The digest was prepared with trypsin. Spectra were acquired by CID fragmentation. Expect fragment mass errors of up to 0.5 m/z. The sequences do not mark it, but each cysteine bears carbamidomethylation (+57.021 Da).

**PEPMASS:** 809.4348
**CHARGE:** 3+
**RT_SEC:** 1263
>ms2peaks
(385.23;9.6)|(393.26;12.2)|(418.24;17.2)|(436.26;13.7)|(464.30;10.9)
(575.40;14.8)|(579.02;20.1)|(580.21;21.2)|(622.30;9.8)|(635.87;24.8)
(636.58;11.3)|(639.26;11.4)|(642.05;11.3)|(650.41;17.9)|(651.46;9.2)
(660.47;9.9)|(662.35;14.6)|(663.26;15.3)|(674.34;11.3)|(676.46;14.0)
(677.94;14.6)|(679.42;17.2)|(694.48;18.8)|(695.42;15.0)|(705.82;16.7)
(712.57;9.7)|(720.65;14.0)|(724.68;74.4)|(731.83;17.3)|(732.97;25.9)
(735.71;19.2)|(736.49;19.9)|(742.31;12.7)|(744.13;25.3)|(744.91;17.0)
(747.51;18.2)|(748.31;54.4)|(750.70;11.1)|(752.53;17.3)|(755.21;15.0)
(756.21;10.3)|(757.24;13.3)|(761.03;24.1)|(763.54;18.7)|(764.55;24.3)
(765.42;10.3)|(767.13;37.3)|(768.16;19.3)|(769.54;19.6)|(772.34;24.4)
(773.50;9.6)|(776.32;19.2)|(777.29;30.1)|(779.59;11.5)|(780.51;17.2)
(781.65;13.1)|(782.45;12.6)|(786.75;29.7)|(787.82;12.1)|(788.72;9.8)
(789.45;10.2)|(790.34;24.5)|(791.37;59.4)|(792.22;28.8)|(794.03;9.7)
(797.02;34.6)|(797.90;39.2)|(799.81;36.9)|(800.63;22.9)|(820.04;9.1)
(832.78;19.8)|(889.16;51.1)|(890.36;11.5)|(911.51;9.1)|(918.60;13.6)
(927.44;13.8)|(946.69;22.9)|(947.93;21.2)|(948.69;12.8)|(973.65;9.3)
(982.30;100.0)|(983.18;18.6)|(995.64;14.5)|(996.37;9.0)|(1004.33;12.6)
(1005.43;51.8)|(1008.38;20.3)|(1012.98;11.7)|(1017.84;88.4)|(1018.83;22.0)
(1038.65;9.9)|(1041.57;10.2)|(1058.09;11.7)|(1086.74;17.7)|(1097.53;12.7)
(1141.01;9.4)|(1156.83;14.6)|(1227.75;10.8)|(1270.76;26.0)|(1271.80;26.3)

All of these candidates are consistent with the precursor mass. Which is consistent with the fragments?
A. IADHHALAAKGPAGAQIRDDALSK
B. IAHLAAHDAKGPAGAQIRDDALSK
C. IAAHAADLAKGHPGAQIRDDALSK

Choose C, IAAHAADLAKGHPGAQIRDDALSK. b and y ions matched to peaks: 12 for A, 11 for B and 22 for C.

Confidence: 99%
Peak labels: b4 = 393.26, y4 = 418.24, b5 = 464.30, b12++ = 579.02, y12++ = 635.87, b7 = 650.41, b7 isotope = 651.46, y21+++ = 724.68, y14++ = 732.97, y22+++ = 748.31, b8 = 763.54, y15++ = 797.02, y16++ = 832.78, y17++ = 889.16, y18++ = 946.69, y19++ = 982.30, b20++ = 1005.43, y20++ = 1017.84, y12 = 1270.76